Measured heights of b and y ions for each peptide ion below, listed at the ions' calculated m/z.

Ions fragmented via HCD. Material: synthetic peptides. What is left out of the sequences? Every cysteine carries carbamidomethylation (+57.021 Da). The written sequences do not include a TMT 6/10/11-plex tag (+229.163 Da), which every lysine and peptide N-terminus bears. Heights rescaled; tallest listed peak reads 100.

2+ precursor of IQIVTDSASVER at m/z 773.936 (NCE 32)
175.119 (65) "y1+", 304.162 (5) "y2+", 343.254 (70) "b1+", 403.230 (3) "y3+", 471.313 (60) "b2+", 490.262 (5) "y4+", 561.299 (4) "y5+", 584.397 (38) "b3+", 648.331 (100) "y6+", 683.465 (33) "b4+"
763.358 (8) "y7+", 784.513 (9) "b5+", 864.406 (21) "y8+", 899.540 (49) "b6+", 963.474 (28) "y9+", 986.572 (7) "b7+", 1057.609 (7) "b8+", 1076.558 (20) "y10+", 1144.641 (10) "b9+", 1204.617 (38) "y11+"
1243.710 (2) "b10+", 1372.752 (11) "b11+"

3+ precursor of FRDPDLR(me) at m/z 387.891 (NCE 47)
189.135 (79) "y1+", 267.173 (11) "b2++", 302.219 (100) "y2+", 324.687 (7) "b3++", 377.239 (16) "b1+", 417.246 (8) "y3+", 430.727 (1) "b5++", 514.298 (8) "y4+", 533.340 (1) "b2+"

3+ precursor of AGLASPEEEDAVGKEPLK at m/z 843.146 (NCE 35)
301.207 (31) "b1+", 358.229 (37) "b2+", 376.276 (54) "y1+", 471.313 (55) "b3+", 489.360 (7) "y2+", 536.860 (6) "y5++", 542.350 (65) "b4+", 565.371 (25) "y6++", 586.413 (100) "y3+", 614.905 (11) "y7++"
629.382 (75) "b5+", 650.424 (47) "y8++", 707.937 (7) "y9++", 715.455 (24) "y4+", 772.458 (6) "y10++", 836.980 (4) "y11++", 855.477 (16) "b7+", 906.991 (9) "b14++", 950.027 (15) "y13++", 971.512 (15) "b15++"
984.520 (12) "b8+", 993.543 (8) "y14++", 1020.039 (2) "b16++", 1029.062 (4) "y15++", 1072.713 (7) "y5+", 1076.581 (3) "b17++", 1085.604 (3) "y16++", 1113.562 (6) "b9+", 1114.115 (3) "y17++", 1129.734 (24) "y6+"
1228.589 (33) "b10+", 1398.695 (8) "b12+", 1414.867 (2) "y9+", 1455.716 (4) "b13+", 1812.974 (2) "b14+", 1899.047 (3) "y13+"